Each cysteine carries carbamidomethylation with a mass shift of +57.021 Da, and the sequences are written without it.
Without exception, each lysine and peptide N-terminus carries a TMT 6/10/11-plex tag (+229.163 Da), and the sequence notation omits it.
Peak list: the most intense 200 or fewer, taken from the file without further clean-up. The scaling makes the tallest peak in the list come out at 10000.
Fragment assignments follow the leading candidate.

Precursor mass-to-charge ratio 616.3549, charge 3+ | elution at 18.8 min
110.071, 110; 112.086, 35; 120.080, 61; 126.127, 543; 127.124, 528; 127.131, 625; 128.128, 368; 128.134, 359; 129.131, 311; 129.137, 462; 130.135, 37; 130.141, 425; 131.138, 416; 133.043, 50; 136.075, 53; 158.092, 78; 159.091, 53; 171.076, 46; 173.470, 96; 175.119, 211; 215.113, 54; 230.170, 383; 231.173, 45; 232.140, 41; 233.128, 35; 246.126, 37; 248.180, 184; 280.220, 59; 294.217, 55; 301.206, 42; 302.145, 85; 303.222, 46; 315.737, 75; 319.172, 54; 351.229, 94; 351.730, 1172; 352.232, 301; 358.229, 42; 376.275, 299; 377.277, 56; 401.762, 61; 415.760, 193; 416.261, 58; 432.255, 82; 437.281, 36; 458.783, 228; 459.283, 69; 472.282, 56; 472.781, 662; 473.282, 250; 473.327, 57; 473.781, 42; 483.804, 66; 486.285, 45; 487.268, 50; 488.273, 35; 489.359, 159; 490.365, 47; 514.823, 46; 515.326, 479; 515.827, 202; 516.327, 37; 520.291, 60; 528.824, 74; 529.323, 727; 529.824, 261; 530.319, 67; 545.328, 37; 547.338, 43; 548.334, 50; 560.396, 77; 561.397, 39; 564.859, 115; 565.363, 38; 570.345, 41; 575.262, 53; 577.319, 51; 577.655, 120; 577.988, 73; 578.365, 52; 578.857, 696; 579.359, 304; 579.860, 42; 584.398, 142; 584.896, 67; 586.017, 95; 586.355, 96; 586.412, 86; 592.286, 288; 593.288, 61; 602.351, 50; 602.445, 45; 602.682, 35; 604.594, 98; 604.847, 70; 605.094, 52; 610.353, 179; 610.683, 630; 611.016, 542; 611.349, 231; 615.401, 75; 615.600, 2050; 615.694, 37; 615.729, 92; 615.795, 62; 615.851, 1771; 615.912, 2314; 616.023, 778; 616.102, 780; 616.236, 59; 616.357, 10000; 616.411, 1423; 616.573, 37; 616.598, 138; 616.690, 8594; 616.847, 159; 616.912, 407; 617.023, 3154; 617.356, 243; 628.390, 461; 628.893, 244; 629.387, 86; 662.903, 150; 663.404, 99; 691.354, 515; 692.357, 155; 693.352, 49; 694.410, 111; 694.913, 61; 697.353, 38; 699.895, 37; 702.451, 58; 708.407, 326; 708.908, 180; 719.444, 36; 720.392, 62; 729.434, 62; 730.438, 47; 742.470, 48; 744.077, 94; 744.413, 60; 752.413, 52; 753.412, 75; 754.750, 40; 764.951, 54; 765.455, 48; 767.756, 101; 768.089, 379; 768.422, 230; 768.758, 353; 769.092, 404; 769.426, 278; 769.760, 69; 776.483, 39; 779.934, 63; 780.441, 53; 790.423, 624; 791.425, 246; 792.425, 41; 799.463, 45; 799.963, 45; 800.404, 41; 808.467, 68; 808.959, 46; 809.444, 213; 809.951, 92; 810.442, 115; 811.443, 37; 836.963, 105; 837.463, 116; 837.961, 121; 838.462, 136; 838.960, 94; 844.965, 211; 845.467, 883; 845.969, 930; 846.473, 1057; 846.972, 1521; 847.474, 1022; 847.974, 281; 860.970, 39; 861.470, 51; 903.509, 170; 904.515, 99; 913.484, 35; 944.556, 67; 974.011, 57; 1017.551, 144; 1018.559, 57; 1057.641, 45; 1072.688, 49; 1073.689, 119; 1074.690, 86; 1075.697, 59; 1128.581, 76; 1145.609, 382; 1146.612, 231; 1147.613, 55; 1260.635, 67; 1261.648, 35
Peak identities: 112.086 = immonium R-17, 126.127 = tag reporter, 127.124 = tag reporter, 127.131 = tag reporter, 128.128 = tag reporter, 128.134 = tag reporter, 129.131 = tag reporter, 129.137 = tag reporter, 130.135 = tag reporter, 130.141 = tag reporter, 131.138 = tag reporter, 133.043 = immonium C(cam), 158.092 = y_1-17, 175.119 = y_1, 215.113 = y_2-17, 230.170 = whole tag, 231.173 = whole tag 13C, 232.140 = y_2, 294.217 = b_1^2+, 302.145 = y_3-17, 319.172 = y_3, 351.730 = b_2^2+, 352.232 = b_2^2+ 13C, 415.760 = b_3^2+, 416.261 = b_3^2+ 13C, 432.255 = y_4, 472.781 = b_4^2+, 473.282 = b_4^2+ 13C, 473.781 = b_4^2+ 13C2, 529.323 = b_5^2+, 529.824 = b_5^2+ 13C, 570.345 = b_6-17^2+, 575.262 = y_5-17, 578.857 = b_6^2+, 579.359 = b_6^2+ 13C, 579.860 = b_6^2+ 13C2, 592.286 = y_5, 593.288 = y_5 13C, 610.353 = precursor-18^3+, 610.683 = precursor-17^3+, 611.016 = precursor-17^3+ 13C, 611.349 = precursor-17^3+ 13C2, 616.357 = precursor^3+, 628.390 = b_7^2+, 628.893 = b_7^2+ 13C, 691.354 = y_6, 692.357 = y_6 13C, 699.895 = b_8-17^2+, 702.451 = b_2, 708.407 = b_8^2+, 708.908 = b_8^2+ 13C, 764.951 = b_9^2+, 765.455 = b_9^2+ 13C, 790.423 = y_7, 791.425 = y_7 13C, 792.425 = y_7 13C2, 799.463 = b_10-18^2+, 799.963 = b_10-18^2+ 13C, 808.467 = b_10^2+, 903.509 = y_8, 904.515 = y_8 13C, 944.556 = b_4, 1017.551 = y_9, 1018.559 = y_9 13C, 1057.641 = b_5, 1128.581 = y_10-17, 1145.609 = y_10, 1146.612 = y_10 13C, 1147.613 = y_10 13C2, 1260.635 = y_11, 1261.648 = y_11 13C
Interpretation: KDQNIVVCLSGR
Chance of being right: 99%
PTMs: only the fixed ones
Mass error: -3.9 ppm
Cleavages seen: 11 of 11
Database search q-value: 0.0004
Taxon: Chaetomium thermophilum

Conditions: Organism of origin: Thermochaetoides thermophila. Experimental condition: strain: CGMCC 3.17990; material: mycelium; medium: CCM medium; time: 3 days growth; temperature: 30, 50 and 55 °C mixed in one TMT set; fraction: 2. Proteins were proteolysed with trypsin. Fragment spectra were generated by HCD and measured on Q Exactive Plus.